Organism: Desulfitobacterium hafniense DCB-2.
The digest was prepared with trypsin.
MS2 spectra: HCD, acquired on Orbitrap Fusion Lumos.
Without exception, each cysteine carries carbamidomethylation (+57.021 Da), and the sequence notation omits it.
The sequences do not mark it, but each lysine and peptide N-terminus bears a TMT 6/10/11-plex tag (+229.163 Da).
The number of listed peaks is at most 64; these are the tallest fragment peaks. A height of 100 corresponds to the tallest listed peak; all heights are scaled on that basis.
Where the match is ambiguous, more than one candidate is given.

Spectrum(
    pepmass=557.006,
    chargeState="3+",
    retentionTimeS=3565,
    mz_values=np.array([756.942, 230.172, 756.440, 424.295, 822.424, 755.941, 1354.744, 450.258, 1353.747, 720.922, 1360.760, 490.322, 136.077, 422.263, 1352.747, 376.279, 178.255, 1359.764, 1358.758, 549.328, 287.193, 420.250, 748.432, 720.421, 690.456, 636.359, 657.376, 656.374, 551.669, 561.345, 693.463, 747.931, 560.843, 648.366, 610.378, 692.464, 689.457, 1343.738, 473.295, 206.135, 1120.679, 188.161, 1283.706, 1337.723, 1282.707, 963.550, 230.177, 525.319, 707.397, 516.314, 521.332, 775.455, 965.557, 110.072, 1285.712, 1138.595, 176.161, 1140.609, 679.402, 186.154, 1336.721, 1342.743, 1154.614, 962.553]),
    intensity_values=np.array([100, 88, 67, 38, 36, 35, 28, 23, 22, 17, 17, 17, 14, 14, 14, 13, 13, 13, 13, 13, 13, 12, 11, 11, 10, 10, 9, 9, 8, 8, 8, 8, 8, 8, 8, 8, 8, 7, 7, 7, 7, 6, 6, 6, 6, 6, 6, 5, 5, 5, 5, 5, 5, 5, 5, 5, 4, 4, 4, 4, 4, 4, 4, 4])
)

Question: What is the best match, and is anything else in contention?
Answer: GYVSADKNK
Confidence in the match: 0.99

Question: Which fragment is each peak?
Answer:
ion	m/z
immonium Y	136.077
tag ion	230.172
b1	287.193
y1	376.279
a2	422.263
y3^2	424.295
b2	450.258
y2-17	473.295
y2	490.322
a3	521.332
b3	549.328
y6^2	560.843
y6^2 iso1	561.345
y7^2	610.378
b4	636.359
a5	679.402
b5	707.397
b6	822.424
y6	1120.679

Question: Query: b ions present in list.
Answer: b1, b2, b3, b4, b5 and b6.